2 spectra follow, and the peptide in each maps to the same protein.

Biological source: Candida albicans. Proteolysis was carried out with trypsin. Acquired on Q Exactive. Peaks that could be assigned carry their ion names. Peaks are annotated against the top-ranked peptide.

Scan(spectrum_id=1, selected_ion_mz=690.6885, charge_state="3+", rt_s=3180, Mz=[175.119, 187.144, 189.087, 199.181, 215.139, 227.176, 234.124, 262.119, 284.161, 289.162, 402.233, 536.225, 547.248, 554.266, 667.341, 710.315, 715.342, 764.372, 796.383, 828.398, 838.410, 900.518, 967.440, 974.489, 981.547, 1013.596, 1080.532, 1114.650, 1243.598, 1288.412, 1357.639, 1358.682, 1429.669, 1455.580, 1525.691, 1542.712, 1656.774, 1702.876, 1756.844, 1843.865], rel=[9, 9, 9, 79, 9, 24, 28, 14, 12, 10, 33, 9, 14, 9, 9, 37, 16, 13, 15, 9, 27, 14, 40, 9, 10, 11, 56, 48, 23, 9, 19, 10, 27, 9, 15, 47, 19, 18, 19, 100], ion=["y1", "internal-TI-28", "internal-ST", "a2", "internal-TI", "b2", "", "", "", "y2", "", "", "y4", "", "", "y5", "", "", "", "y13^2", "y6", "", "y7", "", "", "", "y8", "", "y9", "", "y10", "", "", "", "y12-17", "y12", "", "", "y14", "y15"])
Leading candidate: LISTINANYIEKYEENR
Assignment confidence: 0.99
Also possible: none in contention

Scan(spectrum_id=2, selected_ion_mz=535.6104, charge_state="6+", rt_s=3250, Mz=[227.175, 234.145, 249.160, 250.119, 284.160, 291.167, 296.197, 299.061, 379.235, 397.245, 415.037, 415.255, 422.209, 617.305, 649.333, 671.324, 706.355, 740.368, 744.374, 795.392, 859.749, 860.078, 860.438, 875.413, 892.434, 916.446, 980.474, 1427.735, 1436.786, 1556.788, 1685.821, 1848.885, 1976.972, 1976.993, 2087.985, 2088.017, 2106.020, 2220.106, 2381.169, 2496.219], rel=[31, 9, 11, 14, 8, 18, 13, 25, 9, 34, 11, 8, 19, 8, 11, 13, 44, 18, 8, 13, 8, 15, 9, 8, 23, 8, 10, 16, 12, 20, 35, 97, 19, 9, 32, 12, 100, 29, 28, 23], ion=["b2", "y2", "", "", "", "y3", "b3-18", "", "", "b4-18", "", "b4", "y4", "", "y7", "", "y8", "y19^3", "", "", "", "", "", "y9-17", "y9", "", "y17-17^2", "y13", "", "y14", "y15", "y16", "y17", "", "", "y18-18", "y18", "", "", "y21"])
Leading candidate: LISTINANYIEKYEENRKHWGGGIMGSK
Assignment confidence: 0.99
Also possible: none in contention

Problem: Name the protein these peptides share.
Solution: Large ribosomal subunit protein eL8B (RPL8B, Q5ANA1).

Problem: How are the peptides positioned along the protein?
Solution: LISTINANYIEKYEENR (215-231), LISTINANYIEKYEENRKHWGGGIMGSK (215-242).

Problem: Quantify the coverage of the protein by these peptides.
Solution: Covered: 28 of 262 residues = 11%.